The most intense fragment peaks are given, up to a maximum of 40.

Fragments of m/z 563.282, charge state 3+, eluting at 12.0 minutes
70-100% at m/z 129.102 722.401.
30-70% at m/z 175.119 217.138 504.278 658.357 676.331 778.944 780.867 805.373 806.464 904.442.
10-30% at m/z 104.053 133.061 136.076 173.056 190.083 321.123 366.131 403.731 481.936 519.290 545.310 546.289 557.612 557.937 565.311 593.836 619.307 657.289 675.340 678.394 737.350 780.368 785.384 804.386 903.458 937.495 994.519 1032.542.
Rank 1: KSDYYKVEGNTVER (confident)
Modified residues: none | Theoretical neutral mass: 1686.8213 Da | Intensity explained: 22% | Protein: Small ribosomal subunit protein eS31 (rps27ae, Q6M029) | Residues: 13-26 | Protein's organism: Methanococcus maripaludis | Neutral mass: 1686.824 Da
Fragment annotation:
- 175.119: y1
- 504.278: y4
- 675.340: y6
- 804.386: y7
- 903.458: y8
- 780.368: y13++
- 657.289: b5
- 785.384: b6
- 557.612: precursor-NH3+++
- 366.131: int. SDY
- 136.076: Y immonium

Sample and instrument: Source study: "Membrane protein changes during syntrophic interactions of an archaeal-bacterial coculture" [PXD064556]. Species listed for the study: Nitratidesulfovibrio vulgaris str. Hildenborough and Methanococcus maripaludis S2. Sample conditions: treatment: monoculture; material: whole cells; medium: CCMA medium, anaerobic, 37 °C; time: stationary phase. Protease used: trypsin. How were the spectra acquired? On Orbitrap Exploris 480, using HCD.